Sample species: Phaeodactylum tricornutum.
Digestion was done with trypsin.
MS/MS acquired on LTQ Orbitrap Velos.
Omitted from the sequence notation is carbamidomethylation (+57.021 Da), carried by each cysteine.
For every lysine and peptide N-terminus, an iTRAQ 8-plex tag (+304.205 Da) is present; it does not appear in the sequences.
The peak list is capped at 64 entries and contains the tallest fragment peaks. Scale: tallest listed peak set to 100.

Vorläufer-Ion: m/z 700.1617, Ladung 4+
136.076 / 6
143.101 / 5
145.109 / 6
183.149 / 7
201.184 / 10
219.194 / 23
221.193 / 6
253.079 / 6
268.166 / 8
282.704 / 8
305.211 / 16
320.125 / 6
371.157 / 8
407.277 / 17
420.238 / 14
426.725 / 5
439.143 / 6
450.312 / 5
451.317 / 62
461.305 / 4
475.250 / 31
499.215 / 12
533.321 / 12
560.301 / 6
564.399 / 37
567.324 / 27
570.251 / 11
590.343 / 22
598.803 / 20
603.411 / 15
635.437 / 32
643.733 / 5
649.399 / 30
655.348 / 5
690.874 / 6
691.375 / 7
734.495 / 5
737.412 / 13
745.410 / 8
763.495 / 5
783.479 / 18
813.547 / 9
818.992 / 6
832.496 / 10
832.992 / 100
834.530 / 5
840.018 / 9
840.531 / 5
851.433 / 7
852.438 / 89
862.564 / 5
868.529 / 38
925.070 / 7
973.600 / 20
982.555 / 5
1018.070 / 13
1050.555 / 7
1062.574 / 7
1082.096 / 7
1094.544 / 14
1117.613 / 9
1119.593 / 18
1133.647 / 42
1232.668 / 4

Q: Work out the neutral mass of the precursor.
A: Mass (neutral) 2796.618 Da, computed as (m/z − 1.00728) × 4.

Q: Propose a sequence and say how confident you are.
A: DIGFDPLGLKPSDAQALK
Conf.: 0.99

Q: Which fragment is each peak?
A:
451.317,y1 +K
564.399,y2 +L
282.704,y2^2+
635.437,y3 +A
763.495,y4 +Q
834.530,y5 +A
1133.647,y8 +PSD
567.324,y8^2+
783.479,y9^2+ +K
840.018,y10^2+ +L
868.529,y11^2+ +G
925.070,y12^2+ +L
973.600,y13^2+ +P
649.399,y13^3+
420.238,b1 +D
533.321,b2 +I
590.343,b3 +G
737.412,b4 +F
852.438,b5 +D
1062.574,b7 +PL
1119.593,b8 +G
1232.668,b9 +L
832.992,b10^2+ +K
982.555,b13^2+ +PSD
1018.070,b14^2+ +A
1082.096,b15^2+ +Q
1117.613,b16^2+ +A
268.166,int PLG
320.125,int GFD
371.157,int PSDA
499.215,int PSDAQ
570.251,int PSDAQA
603.411,int GLK
813.547,int PLGLK
305.211,intact tag